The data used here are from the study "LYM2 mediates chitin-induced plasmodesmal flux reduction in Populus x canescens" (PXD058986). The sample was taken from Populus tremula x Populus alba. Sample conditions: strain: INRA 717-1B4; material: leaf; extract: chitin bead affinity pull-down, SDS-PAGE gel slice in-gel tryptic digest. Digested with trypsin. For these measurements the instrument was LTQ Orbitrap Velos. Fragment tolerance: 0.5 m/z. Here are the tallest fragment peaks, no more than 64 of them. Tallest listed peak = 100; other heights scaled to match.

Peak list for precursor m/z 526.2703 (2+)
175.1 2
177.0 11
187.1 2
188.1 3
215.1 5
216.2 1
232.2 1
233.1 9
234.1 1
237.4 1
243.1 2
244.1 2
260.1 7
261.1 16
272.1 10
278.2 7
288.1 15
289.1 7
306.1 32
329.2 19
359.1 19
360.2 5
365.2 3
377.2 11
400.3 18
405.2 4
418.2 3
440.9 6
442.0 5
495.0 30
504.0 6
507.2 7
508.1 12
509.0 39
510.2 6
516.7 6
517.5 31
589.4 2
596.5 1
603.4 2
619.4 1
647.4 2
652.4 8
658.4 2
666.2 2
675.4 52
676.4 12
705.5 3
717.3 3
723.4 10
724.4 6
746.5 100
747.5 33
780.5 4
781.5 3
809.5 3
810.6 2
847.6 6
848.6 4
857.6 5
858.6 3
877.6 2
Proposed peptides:
- [Carbamidomethyl]-FTAFQAGPR [80%]
- other [20%]
Observed mass: 1050.526 Da
Annotated peaks: a1 = 177.0; y2 = 272.1; a2 = 278.2; b2-H2O = 288.1; b2 = 306.1; y3 = 329.2; b3-H2O = 359.1; b3-H2O+i = 360.2; b3 = 377.2; y4 = 400.3; p-H2O^2 = 517.5; b5 = 652.4; y6-NH3 = 658.4; y6 = 675.4; y6+i = 676.4; b6-H2O = 705.5; b6 = 723.4; b6+i = 724.4; y7 = 746.5; y7+i = 747.5; b7 = 780.5; y8 = 847.6; y8+i = 848.6